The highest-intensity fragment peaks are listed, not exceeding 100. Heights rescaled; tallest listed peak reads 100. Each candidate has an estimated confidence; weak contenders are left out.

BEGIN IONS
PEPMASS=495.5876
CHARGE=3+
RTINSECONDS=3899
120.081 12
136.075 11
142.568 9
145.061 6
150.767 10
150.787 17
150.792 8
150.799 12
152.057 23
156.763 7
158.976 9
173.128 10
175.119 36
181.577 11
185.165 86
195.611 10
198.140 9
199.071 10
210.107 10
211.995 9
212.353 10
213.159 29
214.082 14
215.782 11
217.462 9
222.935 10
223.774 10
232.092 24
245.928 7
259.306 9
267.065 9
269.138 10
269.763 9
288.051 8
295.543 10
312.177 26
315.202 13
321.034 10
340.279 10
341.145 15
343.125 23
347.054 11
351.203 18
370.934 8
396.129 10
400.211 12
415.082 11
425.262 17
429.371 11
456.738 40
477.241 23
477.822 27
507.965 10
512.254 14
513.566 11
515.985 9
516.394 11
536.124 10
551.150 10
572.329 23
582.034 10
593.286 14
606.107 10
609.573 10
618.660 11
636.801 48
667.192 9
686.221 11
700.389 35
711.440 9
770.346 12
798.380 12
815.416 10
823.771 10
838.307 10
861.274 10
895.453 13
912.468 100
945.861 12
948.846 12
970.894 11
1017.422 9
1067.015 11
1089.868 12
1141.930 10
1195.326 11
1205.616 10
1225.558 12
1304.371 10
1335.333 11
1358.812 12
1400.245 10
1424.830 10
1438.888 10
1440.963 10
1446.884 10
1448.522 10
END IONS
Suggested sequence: VLSGSEPDQFLHR
ID confidence: 0.99
Calculated mass: 1483.7419 Da
Precursor error: -0.7 ppm
Explained intensity: 38%
Bonds covered: 9 of 12
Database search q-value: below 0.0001
Ions assigned:
immonium F	120.08
y1	175.12
a2	185.17
b2	213.16
internal-SGS-H2O	214.08
internal-SGS	232.09
y2	312.18
internal-PDQ	341.15
y3	425.26
y7^2	456.74
y8-H2O^2	512.25
y4	572.33
y10^2	593.29
y11^2	636.80
y5	700.39
y6	815.42
y7	912.47

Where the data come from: The material is from Chlamydomonas reinhardtii. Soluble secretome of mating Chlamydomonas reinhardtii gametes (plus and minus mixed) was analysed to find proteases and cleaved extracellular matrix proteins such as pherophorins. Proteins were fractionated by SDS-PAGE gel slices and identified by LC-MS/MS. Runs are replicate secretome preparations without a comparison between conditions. Digestion enzyme: trypsin. Instrument for these spectra: Orbitrap Fusion.